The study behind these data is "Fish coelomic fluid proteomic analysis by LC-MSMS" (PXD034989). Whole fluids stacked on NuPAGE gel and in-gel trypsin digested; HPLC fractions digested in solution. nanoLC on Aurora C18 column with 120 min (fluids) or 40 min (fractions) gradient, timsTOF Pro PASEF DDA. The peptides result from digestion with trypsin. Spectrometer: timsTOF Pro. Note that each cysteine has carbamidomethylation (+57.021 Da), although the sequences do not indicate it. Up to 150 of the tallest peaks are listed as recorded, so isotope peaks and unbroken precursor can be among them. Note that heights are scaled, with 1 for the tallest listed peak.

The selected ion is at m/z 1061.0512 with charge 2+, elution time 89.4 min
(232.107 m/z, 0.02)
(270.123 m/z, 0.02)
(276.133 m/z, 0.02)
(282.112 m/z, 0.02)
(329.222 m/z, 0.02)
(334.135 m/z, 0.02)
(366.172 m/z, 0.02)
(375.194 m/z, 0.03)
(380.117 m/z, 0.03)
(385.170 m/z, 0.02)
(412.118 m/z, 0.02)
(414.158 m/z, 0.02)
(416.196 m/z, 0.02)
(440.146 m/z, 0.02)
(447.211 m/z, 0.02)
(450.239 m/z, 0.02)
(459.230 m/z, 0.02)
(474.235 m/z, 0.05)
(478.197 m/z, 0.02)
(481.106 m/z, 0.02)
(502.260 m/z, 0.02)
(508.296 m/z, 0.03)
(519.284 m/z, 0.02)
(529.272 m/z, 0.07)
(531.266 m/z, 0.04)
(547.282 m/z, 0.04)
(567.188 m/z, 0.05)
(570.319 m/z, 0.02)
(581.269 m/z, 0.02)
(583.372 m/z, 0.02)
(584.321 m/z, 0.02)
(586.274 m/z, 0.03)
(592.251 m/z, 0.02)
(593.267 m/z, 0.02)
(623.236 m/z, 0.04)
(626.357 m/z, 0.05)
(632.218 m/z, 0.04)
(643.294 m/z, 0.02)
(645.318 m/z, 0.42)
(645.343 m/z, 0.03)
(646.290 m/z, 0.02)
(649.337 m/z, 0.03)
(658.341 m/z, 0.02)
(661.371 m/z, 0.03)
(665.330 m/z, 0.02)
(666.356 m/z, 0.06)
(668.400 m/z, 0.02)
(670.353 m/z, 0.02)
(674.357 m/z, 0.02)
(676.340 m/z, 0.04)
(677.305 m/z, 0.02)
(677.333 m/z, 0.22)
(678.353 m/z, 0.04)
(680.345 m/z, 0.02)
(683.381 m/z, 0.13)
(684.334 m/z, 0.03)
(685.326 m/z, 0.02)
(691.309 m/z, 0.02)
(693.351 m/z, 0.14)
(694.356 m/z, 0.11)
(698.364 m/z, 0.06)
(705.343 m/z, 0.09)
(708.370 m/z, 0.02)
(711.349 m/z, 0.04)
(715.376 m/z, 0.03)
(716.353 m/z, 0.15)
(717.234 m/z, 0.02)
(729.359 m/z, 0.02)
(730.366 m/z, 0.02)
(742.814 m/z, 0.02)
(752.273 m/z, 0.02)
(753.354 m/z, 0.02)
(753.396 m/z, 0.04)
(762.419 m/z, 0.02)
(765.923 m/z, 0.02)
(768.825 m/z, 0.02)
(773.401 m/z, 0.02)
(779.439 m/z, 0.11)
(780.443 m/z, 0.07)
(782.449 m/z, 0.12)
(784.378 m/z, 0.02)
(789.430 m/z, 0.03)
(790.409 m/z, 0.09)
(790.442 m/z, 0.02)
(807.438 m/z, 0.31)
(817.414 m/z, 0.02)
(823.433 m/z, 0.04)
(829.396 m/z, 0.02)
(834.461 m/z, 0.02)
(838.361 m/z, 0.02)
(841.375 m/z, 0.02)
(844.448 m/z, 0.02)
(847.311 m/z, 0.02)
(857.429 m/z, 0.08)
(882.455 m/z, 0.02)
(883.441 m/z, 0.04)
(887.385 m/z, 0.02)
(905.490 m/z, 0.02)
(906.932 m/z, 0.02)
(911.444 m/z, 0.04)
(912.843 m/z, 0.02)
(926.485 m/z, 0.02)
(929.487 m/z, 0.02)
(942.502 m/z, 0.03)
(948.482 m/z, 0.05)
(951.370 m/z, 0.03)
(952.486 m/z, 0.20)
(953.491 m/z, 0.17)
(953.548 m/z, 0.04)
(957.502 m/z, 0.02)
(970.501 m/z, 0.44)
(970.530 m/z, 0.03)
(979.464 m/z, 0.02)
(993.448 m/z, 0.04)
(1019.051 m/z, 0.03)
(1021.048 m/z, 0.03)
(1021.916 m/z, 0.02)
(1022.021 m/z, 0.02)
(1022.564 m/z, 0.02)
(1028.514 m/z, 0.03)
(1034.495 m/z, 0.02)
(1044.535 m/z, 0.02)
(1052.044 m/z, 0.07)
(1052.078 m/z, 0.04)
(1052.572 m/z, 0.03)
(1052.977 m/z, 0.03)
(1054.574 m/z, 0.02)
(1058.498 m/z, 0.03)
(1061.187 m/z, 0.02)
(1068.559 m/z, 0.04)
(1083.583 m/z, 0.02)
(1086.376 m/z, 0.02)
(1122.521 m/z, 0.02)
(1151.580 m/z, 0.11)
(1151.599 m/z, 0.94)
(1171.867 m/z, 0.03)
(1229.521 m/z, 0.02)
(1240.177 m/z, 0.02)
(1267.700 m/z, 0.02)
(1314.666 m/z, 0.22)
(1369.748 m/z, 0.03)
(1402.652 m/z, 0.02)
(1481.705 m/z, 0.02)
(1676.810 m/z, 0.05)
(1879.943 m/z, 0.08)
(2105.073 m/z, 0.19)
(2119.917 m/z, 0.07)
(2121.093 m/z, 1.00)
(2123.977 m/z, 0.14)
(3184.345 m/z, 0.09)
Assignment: QISFAFLYPPQLAPTQDGK
Reliability: fairly high, 90%
PTMs: none
Formula: C100H149N23O28
Calculated mass: 2120.0942 Da
Mass error: -3.0 ppm
Observed mass: 2120.088 Da
Peak labels:
y4: 447.211
b4-17: 459.230
b5-18: 529.272
b5: 547.282
y6: 645.318
b6-18: 676.340
b6-17: 677.333
y7: 716.353
a7: 779.439
a7 iso1: 780.443
b7-18: 789.430
b7-17: 790.409
b7: 807.438
y15(2+): 823.433
a8: 942.502
b8-18: 952.486
b8-18 iso1: 953.491
y9: 957.502
b8: 970.501
precursor-18(2+): 1052.044
y11: 1151.599
y12: 1314.666
y17: 1879.943
precursor: 2121.093